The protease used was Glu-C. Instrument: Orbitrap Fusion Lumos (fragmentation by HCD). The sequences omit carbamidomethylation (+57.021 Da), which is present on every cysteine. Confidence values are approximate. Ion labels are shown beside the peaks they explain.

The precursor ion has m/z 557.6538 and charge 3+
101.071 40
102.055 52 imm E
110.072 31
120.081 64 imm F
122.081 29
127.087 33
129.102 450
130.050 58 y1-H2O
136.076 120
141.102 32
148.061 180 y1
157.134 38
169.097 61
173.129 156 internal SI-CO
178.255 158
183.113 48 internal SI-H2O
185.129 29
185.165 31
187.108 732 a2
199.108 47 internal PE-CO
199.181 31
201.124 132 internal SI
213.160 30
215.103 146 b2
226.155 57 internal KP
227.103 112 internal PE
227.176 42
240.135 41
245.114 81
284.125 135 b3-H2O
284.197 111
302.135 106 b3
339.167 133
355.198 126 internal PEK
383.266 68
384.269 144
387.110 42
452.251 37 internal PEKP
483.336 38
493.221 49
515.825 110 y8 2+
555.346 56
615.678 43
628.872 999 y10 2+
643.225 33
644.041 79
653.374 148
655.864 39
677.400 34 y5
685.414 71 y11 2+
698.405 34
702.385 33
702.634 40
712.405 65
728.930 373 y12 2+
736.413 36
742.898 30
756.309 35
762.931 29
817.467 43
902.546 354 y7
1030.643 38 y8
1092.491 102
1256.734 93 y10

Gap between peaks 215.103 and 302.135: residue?
Delta = 87.032; match: serine (S) (residue mass 87.032).

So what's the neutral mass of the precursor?
It is 1669.940 Da, since (m/z − 1.00728) × 3 gives that value.

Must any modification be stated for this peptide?
Nope.

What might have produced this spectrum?
* DVSIPEKPKLRFIE [0.99]